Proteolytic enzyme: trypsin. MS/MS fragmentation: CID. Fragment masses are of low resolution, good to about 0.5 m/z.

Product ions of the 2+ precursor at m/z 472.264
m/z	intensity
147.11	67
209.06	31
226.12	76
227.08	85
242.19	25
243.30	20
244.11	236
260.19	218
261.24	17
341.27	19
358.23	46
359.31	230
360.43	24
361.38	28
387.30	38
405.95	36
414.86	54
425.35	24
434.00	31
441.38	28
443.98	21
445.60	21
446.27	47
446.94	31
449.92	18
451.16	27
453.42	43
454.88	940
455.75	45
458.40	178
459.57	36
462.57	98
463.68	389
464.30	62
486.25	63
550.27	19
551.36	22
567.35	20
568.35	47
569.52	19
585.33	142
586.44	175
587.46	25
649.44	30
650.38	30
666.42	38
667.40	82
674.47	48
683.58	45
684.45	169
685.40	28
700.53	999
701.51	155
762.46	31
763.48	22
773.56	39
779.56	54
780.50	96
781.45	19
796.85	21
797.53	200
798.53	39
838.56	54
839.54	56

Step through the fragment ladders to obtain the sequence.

Charge 2+ and m/z 472.264 put the neutral mass of the precursor at 942.513 Da.

Reading the y ions from the C-terminus, with water plus a proton (19.018) as the start:
y1 147.11: +128.09 = K/Q
y2 260.19: +113.08 = L/I
y3 359.31: +99.12 = V
y4 458.40: +99.09 = V
y5 586.44: +128.04 = K/Q
y6 700.53: +114.09 = N
Delta mass, final y ion to intact peptide (MH+): 242.99 = possibly D + K/Q, or E + N, or G + W, or R + S

b ions in order from the N-terminus, measured from a proton (1.007):
b2 244.11: +243.10 = possibly D + K/Q, or E + N, or G + W, or R + S
b3 358.23: +114.12 = N
b4 486.25: +128.02 = K/Q
b5 585.33: +99.08 = V
b6 684.45: +99.12 = V
b7 797.53: +113.08 = L/I
Step from the last b ion to MH+ less water: 127.98 = K/Q

So far the sequence reads (243.10 Da)N(K/Q)VVL(K/Q), with masses in place of the unread parts. I and L are not distinguished.

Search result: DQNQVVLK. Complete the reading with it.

DQ weighs 243.086, for the gap of 243.10.
The whole peptide comes to 942.513 Da, against 942.513 measured.

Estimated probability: 0.99
Assignments: 147.11 y1, 226.12 b2-H2O, 227.08 b2-NH3, 242.19 y2-H2O, 244.11 b2, 260.19 y2, 358.23 b3, 359.31 y3, 360.43 y3 M+1, 441.38 y4-NH3, 458.40 y4, 459.57 y4 M+1, 463.68 prec-H2O++, 486.25 b4, 567.35 b5-H2O, 585.33 b5, 586.44 y5, 587.46 y5 M+1, 666.42 b6-H2O, 667.40 b6-NH3, 684.45 b6, 685.40 b6 M+1, 700.53 y6, 701.51 y6 M+1, 780.50 b7-NH3, 781.45 b7-NH3 M+1, 797.53 b7, 798.53 b7 M+1